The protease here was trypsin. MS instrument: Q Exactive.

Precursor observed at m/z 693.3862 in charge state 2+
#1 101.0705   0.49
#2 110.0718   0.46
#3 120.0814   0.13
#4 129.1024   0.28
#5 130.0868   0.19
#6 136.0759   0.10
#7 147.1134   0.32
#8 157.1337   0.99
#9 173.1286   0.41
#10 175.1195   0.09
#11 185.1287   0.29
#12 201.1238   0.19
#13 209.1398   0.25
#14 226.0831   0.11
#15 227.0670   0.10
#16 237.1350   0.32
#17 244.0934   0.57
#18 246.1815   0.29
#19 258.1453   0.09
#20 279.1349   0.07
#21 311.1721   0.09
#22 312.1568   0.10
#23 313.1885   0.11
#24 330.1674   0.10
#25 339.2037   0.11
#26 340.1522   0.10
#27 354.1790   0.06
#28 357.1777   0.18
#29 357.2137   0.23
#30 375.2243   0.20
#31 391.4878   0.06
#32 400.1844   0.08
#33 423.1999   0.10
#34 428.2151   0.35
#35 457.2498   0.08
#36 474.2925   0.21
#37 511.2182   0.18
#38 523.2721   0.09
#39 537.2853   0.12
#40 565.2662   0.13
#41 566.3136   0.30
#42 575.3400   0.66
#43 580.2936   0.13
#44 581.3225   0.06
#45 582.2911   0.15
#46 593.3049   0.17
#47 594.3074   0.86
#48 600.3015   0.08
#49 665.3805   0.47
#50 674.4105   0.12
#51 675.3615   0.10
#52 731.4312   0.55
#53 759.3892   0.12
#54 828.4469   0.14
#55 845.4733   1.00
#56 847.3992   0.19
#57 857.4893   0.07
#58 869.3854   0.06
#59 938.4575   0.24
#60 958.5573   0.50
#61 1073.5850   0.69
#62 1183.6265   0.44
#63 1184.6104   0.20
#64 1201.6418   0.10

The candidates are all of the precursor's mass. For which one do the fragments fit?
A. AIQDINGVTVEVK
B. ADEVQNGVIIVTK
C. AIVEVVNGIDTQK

Final answer: A, AIQDINGVTVEVK.

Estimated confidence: 0.99
Labelled peaks: immonium Q at 101.0705 | y1-H2O at 129.1024 | y1-NH3 at 130.0868 | y1 at 147.1134 | a2 at 157.1337 | VT-CO internal at 173.1286 | b2 at 185.1287 | VT internal at 201.1238 | QD internal at 244.0934 | y2 at 246.1815 | GVT internal at 258.1453 | TVE-H2O internal at 312.1568 | b3 at 313.1885 | TVE internal at 330.1674 | IQD internal at 357.1777 | y3-H2O at 357.2137 | y3 at 375.2243 | DING internal at 400.1844 | b4 at 428.2151 | y4 at 474.2925 | y5 at 575.3400 | y6 at 674.4105 | y7 at 731.4312 | y8-NH3 at 828.4469 | y8 at 845.4733 | y9 at 958.5573 | y10 at 1073.5850 | y11-H2O at 1183.6265 | y11-NH3 at 1184.6104 | y11 at 1201.6418